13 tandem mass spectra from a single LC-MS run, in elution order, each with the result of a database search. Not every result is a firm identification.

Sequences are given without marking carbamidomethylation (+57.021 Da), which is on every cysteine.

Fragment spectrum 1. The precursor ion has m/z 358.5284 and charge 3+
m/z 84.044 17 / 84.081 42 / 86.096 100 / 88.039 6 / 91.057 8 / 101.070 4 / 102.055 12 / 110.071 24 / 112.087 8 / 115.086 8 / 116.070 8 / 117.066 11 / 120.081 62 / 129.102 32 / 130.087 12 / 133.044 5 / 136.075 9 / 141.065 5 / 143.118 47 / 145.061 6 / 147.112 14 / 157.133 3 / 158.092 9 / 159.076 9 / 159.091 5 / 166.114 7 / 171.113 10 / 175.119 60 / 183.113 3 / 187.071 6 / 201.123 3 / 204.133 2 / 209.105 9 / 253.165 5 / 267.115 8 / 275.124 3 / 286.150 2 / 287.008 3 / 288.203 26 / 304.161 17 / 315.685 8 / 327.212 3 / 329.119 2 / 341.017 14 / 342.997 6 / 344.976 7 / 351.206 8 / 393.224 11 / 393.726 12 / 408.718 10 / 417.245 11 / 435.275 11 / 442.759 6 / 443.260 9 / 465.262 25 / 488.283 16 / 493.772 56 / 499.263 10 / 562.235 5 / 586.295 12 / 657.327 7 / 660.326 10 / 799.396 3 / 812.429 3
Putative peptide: SGIRGDALER (0.99)
Fragment assignments:
175.12  y1
304.16  y2
417.25  y3
488.28  y4
660.33  y6
408.72  y7²⁺
465.26  y8²⁺
493.77  y9²⁺
145.06  b2
586.30  b6
657.33  b7
158.09  y1-NH3
286.15  y2-H2O
117.07  a2
327.21  internal-GIR
84.04  imm E-H2O
86.10  imm L/I
88.04  imm D
102.06  imm E
112.09  imm R-NH3

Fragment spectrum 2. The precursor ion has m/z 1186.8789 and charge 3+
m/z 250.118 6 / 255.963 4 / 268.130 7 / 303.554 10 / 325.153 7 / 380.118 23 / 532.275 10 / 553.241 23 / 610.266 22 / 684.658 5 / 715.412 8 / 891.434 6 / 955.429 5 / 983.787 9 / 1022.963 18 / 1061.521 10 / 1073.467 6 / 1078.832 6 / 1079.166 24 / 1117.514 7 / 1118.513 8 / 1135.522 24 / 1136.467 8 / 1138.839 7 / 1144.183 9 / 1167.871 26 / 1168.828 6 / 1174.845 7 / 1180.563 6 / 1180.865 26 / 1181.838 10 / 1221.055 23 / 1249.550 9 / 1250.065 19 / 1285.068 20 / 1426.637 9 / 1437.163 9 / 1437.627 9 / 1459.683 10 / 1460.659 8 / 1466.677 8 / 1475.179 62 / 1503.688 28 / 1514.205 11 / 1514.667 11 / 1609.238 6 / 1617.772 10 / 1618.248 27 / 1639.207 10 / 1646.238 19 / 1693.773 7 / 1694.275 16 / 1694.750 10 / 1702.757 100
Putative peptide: GPP(ox)GPMGPP(ox)GLAGPP(ox)GESGREGAP(ox)GAEGSP(ox)GRDGSP(ox)GAK (0.35)
Fragment assignments:
532.28  y6
1117.51  y12
1022.96  y22²⁺
1221.06  y26²⁺
1249.55  y27²⁺
1285.07  y28²⁺
1426.64  y31²⁺
1475.18  y32²⁺
1503.69  y33²⁺
1646.24  y36²⁺
1702.76  y37²⁺
1135.52  y37³⁺
1167.87  y38³⁺
268.13  b3
325.15  b4
553.24  b6
610.27  b7
1061.52  b12
1118.51  b13
1514.67  b17
1250.07  b28²⁺
1514.21  b33²⁺
1466.68  y32-NH3²⁺
1609.24  y35-NH3²⁺
1693.77  y37-H2O²⁺
1694.28  y37-NH3²⁺
250.12  b3-H2O
1180.87  precursor-H2O³⁺

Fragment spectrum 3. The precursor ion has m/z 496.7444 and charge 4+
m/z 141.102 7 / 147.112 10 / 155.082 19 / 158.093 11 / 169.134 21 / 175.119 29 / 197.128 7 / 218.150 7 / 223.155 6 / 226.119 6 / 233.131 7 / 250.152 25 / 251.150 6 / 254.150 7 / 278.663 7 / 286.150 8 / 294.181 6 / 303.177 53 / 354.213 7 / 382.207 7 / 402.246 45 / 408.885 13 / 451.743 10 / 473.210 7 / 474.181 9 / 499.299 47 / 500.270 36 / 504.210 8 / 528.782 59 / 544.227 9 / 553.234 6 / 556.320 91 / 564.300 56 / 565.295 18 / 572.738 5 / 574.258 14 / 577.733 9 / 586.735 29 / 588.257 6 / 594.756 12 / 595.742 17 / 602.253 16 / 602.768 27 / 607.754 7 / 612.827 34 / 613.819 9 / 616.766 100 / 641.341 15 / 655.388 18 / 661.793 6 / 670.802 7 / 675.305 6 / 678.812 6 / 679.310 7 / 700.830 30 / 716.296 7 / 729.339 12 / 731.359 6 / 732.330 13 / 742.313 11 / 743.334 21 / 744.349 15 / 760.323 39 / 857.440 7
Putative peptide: unknown

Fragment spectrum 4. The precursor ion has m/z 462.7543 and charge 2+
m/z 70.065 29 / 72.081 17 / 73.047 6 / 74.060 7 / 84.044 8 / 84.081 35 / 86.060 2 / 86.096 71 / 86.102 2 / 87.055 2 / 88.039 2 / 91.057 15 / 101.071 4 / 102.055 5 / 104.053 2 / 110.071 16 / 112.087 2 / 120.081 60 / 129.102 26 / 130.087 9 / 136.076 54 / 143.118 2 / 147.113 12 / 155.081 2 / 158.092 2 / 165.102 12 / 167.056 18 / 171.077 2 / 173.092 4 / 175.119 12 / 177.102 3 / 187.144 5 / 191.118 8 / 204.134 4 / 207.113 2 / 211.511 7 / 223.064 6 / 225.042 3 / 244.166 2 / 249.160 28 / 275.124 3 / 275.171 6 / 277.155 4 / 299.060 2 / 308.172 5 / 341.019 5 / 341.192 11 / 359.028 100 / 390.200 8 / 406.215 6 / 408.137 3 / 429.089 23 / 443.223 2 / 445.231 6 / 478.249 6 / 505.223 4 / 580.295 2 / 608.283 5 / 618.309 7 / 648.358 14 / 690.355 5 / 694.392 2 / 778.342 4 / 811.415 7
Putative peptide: LYGLHHGK (0.85)
Fragment assignments:
147.11  y1
204.13  y2
341.19  y3
478.25  y4
648.36  y6
811.42  y7
406.22  y7²⁺
277.16  b2
129.10  y1-H2O
130.09  y1-NH3
249.16  a2
308.17  internal-GLH
445.23  internal-GLHH
84.08  imm K-NH3
86.10  imm L/I
110.07  imm H
136.08  imm Y

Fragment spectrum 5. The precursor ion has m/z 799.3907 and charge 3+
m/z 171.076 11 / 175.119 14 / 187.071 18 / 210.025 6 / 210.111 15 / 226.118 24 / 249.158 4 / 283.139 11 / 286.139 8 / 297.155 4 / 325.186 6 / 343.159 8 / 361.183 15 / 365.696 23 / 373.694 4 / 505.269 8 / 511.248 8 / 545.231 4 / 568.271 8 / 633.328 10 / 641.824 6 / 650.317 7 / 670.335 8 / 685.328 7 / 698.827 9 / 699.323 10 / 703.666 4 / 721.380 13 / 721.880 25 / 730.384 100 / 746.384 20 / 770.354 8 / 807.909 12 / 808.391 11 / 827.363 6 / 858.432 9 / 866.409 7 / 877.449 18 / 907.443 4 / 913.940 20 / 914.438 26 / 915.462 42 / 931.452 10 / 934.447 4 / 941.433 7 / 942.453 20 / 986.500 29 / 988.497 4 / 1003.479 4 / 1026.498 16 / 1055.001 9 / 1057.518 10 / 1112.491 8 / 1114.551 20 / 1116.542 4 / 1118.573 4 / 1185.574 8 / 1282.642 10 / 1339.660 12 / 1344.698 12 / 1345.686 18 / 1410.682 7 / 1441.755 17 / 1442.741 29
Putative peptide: no peptide assigned

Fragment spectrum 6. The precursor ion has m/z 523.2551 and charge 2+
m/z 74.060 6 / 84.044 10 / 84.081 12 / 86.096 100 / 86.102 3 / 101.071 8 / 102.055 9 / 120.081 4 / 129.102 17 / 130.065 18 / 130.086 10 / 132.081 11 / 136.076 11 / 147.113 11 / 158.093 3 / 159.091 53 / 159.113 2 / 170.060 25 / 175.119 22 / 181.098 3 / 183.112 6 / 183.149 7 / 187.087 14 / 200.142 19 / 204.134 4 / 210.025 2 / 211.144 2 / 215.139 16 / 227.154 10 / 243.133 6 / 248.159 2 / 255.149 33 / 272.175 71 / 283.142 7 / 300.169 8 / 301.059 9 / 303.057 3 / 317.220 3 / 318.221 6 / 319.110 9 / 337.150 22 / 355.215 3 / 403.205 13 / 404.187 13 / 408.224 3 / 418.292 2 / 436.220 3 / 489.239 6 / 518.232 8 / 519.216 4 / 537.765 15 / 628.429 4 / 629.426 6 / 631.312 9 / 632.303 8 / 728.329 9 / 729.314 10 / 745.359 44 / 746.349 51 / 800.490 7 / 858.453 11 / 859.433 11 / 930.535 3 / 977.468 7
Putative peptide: WIN(deam)LDNNR (0.55) / WINLDNN(deam)R (0.30)
Same sequence; the site is what is uncertain.
Fragment assignments under the best match:
175.12  y1
403.21  y3
518.23  y4
631.31  y5
746.35  y6
859.43  y7
300.17  b2
158.09  y1-NH3
728.33  y6-H2O
729.31  y6-NH3
272.18  a2
86.10  imm L/I
159.09  imm W

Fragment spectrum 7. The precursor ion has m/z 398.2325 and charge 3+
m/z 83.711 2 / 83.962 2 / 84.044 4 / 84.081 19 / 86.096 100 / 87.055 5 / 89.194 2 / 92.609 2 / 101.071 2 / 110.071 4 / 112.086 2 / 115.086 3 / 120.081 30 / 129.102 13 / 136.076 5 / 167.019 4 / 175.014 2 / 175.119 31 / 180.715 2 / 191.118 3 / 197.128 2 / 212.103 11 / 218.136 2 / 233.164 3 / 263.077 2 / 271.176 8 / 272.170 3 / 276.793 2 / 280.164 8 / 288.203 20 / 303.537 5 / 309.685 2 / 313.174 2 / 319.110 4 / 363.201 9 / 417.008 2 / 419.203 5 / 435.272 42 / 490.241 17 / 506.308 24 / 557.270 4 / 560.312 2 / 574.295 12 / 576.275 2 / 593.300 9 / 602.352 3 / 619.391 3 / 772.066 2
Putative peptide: KSFPNLAFIR (0.99)
Fragment assignments:
175.12  y1
288.20  y2
435.27  y3
218.14  y3²⁺
506.31  y4
619.39  y5
363.20  b3
574.30  b5
271.18  y2-NH3
557.27  b5-NH3
212.10  internal-PN
84.08  imm K-NH3
86.10  imm L/I
87.06  imm N
112.09  imm R-NH3
120.08  imm F

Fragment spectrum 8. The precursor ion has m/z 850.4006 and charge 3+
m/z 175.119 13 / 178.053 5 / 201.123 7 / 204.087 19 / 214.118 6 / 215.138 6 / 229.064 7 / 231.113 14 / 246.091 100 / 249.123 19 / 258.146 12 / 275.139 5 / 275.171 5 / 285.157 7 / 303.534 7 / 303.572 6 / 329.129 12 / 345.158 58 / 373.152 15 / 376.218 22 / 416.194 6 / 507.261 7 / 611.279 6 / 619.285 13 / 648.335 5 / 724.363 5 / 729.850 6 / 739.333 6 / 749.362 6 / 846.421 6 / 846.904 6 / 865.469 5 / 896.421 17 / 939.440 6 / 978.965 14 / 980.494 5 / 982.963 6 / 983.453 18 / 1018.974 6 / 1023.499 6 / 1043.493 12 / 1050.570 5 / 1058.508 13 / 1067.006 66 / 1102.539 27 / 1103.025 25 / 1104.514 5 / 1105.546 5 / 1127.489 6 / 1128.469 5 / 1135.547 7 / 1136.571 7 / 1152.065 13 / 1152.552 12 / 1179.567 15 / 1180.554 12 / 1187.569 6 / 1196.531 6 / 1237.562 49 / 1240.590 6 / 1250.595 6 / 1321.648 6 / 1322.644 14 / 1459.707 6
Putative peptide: MNVAPACLPERDWAESTLMTQK at M+1 (0.30)
Fragment assignments:
275.17  y2
376.22  y3
507.26  y4
846.42  y14²⁺
982.96  y16²⁺
1067.01  y18²⁺
1102.54  y19²⁺
1152.07  y20²⁺
246.09  b2
345.16  b3
416.19  b4
258.15  y2-NH3
724.36  y12-H2O²⁺
1058.51  y18-NH3²⁺
229.06  b2-NH3
214.12  internal-NV
215.14  internal-TL
285.16  internal-NVA
329.13  internal-PAC
373.15  internal-DWA

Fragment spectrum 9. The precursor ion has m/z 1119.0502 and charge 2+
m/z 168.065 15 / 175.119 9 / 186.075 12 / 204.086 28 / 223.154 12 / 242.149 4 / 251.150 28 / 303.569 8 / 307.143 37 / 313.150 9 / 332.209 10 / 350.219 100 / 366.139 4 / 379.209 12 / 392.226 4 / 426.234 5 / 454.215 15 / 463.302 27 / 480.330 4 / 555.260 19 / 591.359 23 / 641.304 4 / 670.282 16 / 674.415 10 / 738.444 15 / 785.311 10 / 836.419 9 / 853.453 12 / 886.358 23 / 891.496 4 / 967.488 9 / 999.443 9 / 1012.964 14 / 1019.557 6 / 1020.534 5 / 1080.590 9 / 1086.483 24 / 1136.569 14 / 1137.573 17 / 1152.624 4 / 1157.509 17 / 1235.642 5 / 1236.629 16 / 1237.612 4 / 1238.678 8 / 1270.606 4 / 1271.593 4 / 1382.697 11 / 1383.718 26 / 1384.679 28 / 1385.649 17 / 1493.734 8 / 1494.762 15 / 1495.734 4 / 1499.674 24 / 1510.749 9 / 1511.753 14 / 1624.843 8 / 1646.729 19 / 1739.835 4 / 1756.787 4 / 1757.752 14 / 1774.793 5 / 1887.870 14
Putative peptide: VIHLQFN(deam)NIASITDDTFCK (0.95)
Fragment assignments:
307.14  y2
454.22  y3
555.26  y4
670.28  y5
785.31  y6
886.36  y7
999.44  y8
1086.48  y9
1157.51  y10
1270.61  y11
1499.67  y13
1646.73  y14
1774.79  y15
1887.87  y16
1012.96  y17²⁺
350.22  b3
463.30  b4
591.36  b5
853.45  b7
967.49  b8
1080.59  b9
1756.79  y15-H2O
1757.75  y15-NH3
332.21  b3-H2O
836.42  b7-NH3
223.15  internal-IH-CO
242.15  internal-LQ
251.15  internal-IH
379.21  internal-HLQ

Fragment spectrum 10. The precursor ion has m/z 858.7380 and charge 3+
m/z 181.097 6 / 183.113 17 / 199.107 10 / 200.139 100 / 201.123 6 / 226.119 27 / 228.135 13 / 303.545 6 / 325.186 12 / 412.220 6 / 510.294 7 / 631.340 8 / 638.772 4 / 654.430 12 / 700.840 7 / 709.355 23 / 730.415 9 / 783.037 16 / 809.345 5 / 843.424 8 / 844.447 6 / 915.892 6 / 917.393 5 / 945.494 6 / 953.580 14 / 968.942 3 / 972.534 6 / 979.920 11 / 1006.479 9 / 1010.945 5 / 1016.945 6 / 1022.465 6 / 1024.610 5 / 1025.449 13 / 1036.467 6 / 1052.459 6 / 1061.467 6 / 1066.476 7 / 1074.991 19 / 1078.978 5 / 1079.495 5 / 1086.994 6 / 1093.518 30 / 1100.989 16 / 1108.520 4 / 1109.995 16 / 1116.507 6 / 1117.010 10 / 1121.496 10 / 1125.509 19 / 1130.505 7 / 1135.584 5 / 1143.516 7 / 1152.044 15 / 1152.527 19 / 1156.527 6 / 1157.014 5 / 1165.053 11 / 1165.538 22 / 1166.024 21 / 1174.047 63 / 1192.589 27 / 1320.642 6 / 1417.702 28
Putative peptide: NIPTVNENLENYYLEVNQLEK with a calcium ion in place of two protons (+37.947 Da) (unlocalised) (0.40)
Fragment assignments:
631.34  y5
730.42  y6
972.53  y8
1135.58  y9
1025.45  y16²⁺
1074.99  y17²⁺
1125.51  y18²⁺
1174.05  y19²⁺
228.14  b2
325.19  b3
1016.95  y16-NH3²⁺
1066.48  y17-NH3²⁺
1116.51  y18-H2O²⁺
1117.01  y18-NH3²⁺
1165.05  y19-H2O²⁺
1165.54  y19-NH3²⁺
200.14  a2
181.10  internal-PT-H2O
183.11  internal-TV-H2O
199.11  internal-PT
201.12  internal-TV
412.22  internal-PTVN

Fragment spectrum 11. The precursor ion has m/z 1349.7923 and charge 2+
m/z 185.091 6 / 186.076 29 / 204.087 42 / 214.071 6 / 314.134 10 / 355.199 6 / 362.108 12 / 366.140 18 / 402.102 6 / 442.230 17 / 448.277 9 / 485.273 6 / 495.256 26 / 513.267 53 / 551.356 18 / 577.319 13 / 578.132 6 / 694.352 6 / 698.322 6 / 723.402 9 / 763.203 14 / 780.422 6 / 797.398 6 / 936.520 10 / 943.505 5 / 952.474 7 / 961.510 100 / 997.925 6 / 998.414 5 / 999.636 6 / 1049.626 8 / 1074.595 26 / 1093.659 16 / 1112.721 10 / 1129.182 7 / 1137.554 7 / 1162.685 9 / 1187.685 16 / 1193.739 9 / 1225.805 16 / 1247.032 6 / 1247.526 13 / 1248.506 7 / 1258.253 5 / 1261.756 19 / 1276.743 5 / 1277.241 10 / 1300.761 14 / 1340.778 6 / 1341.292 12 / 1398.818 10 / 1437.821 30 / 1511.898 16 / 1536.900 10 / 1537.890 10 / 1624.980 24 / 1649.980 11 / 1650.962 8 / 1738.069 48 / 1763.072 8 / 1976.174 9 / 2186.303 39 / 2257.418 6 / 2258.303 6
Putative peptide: SPEKAPLGGVILVHLIIPGLNETTVK at M+3 (0.65) / SPEKAPLGGVILVHLIIPGLN(deam)ETTVK at M+2 (0.35)
The 1 Da shift has two readings: isotope or deamidation.
Fragment assignments under the best match:
448.28  y4
577.32  y5
185.09  b2
314.13  b3
442.23  b4
513.27  b5
723.40  b7
780.42  b8
936.52  b10
1162.69  b12
1261.76  b13
1398.82  b14
1511.90  b15
1624.98  b16
1738.07  b17
495.26  b5-H2O
485.27  a5
355.20  internal-PEK

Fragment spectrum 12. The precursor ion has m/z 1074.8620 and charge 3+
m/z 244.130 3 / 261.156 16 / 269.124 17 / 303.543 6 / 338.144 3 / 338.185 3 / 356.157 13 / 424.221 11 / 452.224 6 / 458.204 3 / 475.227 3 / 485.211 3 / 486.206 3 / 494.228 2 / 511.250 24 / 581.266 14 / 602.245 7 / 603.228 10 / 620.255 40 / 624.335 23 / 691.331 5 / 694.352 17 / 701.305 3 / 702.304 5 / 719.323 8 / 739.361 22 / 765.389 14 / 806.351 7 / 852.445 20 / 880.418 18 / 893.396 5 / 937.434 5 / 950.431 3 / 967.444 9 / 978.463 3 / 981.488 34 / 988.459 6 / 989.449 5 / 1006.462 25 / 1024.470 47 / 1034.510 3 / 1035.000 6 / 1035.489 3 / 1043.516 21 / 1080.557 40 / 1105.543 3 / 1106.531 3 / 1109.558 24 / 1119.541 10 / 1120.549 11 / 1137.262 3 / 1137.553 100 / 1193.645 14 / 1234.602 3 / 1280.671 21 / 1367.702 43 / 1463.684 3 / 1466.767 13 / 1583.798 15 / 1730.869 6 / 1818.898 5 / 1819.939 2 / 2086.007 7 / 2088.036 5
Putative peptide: LSHNELADSGIPGNSFN(deam)VSSLVELDLSYNK at M+2 (0.45) / LSHNELADSGIPGN(deam)SFNVSSLVELDLSYNK at M+2 (0.45)
Fragment assignments under the best match:
261.16  y2
424.22  y3
511.25  y4
624.34  y5
739.36  y6
852.45  y7
981.49  y8
1080.56  y9
1193.65  y10
1280.67  y11
1367.70  y12
1466.77  y13
338.19  b3
452.22  b4
581.27  b5
694.35  b6
765.39  b7
880.42  b8
967.44  b9
1024.47  b10
1137.55  b11
1234.60  b12
1120.55  b22²⁺
244.13  y2-NH3
494.23  y4-NH3
1006.46  b10-H2O
1119.54  b11-H2O
1109.56  a11
269.12  internal-PGN
356.16  internal-PGNS

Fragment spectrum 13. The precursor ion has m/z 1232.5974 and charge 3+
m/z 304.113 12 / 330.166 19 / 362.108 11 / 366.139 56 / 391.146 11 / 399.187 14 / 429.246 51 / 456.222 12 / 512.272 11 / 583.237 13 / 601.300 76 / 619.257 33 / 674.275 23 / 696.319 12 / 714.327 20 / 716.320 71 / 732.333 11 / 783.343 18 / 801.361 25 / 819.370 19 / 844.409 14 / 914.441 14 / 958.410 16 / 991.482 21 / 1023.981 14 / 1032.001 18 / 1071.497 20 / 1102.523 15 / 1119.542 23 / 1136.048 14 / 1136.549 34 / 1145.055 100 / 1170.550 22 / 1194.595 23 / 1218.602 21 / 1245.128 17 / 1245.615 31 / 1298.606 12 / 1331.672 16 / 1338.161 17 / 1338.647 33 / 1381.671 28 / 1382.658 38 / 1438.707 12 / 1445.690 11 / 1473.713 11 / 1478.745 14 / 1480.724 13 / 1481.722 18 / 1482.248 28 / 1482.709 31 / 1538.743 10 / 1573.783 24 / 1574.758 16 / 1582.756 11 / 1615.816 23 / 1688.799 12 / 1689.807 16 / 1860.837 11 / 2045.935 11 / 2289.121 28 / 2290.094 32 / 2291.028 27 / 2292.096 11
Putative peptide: DITSDSLSLSWTVPEGQFDHFLVQFKN(deam)GDGQPK at M+2 (0.90)
Fragment assignments:
429.25  y4
601.30  y6
716.32  y7
844.41  y8
991.48  y9
1119.54  y10
1218.60  y11
1331.67  y12
1478.75  y13
1615.82  y14
1032.00  y18²⁺
2289.12  y20
1145.06  y20²⁺
1194.60  y21²⁺
1245.13  y22²⁺
1338.16  y23²⁺
1381.67  y24²⁺
1481.72  y26²⁺
330.17  b3
619.26  b6
732.33  b7
819.37  b8
1688.80  b16
1102.52  y10-NH3
2045.94  y18-NH3
1136.05  y20-H2O²⁺
1136.55  y20-NH3²⁺
399.19  b4-H2O
714.33  b7-H2O
801.36  b8-H2O
914.44  b9-H2O
1480.72  b26-H2O²⁺
1538.74  b27-NH3²⁺
304.11  internal-TSD
391.15  internal-TSDS
674.28  internal-PEGQFD
1689.81  b16 iso1

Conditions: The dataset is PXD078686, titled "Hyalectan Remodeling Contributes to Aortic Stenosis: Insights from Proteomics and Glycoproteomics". Organism: Homo sapiens. Human aortic valve leaflets from heart transplant donors (controls) and from patients with calcific aortic valve disease, the latter split into noncalcified and calcified regions, were profiled by extracellular matrix proteomics to study hyalectan remodelling. This dataset holds the guanidine hydrochloride (core matrisome) extracts. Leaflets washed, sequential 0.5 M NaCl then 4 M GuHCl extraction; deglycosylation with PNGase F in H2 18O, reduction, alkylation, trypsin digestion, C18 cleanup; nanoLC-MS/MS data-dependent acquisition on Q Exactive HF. Sample conditions: material: aortic valve leaflet; extract: 4 M guanidine hydrochloride extract (core matrisome), deglycosylated. Protein cleavage by trypsin. Precursors were fragmented using HCD; instrument: Q Exactive HF.